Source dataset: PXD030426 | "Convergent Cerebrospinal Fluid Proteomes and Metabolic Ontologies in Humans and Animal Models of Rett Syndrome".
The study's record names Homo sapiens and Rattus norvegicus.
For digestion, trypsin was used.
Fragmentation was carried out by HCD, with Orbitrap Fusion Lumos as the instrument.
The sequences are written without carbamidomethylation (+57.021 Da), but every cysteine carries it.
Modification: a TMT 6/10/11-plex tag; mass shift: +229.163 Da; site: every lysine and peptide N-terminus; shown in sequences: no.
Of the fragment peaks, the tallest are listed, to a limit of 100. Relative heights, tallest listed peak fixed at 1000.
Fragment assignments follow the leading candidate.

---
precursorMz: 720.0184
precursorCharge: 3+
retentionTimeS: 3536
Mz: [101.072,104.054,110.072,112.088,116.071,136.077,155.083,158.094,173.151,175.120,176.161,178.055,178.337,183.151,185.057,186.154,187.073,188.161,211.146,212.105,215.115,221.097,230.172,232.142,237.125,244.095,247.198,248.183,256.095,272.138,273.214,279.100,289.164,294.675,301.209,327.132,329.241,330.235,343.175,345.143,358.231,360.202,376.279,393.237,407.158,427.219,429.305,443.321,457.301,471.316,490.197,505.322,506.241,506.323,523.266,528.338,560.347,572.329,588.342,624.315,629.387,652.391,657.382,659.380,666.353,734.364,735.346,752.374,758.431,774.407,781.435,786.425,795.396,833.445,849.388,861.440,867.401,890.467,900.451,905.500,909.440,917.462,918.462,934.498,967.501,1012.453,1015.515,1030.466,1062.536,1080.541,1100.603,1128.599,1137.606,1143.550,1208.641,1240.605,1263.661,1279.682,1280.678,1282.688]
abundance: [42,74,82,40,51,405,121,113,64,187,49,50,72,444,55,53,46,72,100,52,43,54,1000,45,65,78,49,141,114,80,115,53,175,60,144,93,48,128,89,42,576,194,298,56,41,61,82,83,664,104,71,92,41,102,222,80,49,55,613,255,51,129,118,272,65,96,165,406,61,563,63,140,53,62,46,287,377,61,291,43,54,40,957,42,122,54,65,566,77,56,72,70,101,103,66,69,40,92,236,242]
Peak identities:
ion	m/z
y1	175.120
y2	232.142
y3	289.164
y4	360.202
y5	523.266
y6	624.315
y7	752.374
y8	867.401
y9	1030.466
y10	1143.550
y11	1240.605
b1	358.231
b2	457.301
b3	588.342
b4	659.380
b5	774.407
b6	861.440
b7	918.462
b8	1015.515
b9	1128.599
y1-17	158.094
y2-17	215.115
y3-17	272.138
y4-17	343.175
y5-17	506.241
y7-18	734.364
y7-17	735.346
y8-18	849.388
y9-18	1012.453
b7-18	900.451
a1	330.235
a2	429.305
a3	560.347
a6	833.445
a7	890.467
a9	1100.603
internal GP	155.083
internal PI-28	183.151
internal AD	187.073
internal PI	211.146
internal DQ	244.095
internal YD	279.100
internal DQT-18	327.132
internal DQT	345.143
internal YDQ	407.158
Q immonium	101.072
M immonium	104.054
R-17 immonium	112.088
Y immonium	136.077
whole tag	230.172
Assignment: QVMADSGPIYDQTYAGGR
Confidence: 0.99
Mods: only the fixed ones; Elemental formula: C90[13C]4H145N24[15N]O31S; Observed mass: 2157.033 Da; Order taken from the database: none